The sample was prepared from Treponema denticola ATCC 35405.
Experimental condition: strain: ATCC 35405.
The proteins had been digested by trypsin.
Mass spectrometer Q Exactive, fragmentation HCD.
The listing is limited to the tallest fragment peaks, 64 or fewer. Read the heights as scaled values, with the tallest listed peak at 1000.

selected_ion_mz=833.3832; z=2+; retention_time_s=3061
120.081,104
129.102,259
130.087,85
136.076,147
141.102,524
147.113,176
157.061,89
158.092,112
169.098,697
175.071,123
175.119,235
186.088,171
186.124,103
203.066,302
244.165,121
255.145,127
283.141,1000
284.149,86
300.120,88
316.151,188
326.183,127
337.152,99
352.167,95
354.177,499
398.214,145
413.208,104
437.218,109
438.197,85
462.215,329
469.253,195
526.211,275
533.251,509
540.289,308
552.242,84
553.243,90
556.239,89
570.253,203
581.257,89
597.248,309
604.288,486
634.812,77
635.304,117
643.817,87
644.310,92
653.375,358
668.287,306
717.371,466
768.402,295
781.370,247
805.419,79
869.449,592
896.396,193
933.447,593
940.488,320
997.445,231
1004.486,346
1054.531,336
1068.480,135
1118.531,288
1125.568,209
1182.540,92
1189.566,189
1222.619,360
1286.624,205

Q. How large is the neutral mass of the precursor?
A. (m/z − 1.00728) × 2 = 1664.752 Da.

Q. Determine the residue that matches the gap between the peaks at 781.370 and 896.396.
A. The peaks are 115.026 apart, matching aspartate (D) with residue mass 115.027.

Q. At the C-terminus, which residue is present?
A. Arginine (R).

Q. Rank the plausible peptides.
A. SDLPANATDLAAGM(ox)M(ox)R, 0.99

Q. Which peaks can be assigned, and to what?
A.
175.12 → y1
526.21 → y4
597.25 → y5
668.29 → y6
781.37 → y7
896.40 → y8
997.45 → y9
1068.48 → y10
203.07 → b2
316.15 → b3
413.21 → b4
158.09 → y1-NH3
462.22 → y4-CH4SO
533.25 → y5-CH4SO
604.29 → y6-CH4SO
717.37 → y7-CH4SO
933.45 → y9-CH4SO
1004.49 → y10-CH4SO
1118.53 → y11-CH4SO
1189.57 → y12-CH4SO
1286.62 → y13-CH4SO
581.26 → b6-NH3
175.07 → a2

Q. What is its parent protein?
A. Lipoprotein (TDE_1190, Q73NG3), residues 86 to 101.

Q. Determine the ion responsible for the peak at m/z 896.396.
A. The signal at m/z 896.396 corresponds to y8, namely the last 8 residues (DLAAGMMR), charge 1+.

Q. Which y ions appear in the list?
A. y1, y4, y5, y6, y7, y8, y9 and y10.

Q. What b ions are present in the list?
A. b2, b3 and b4.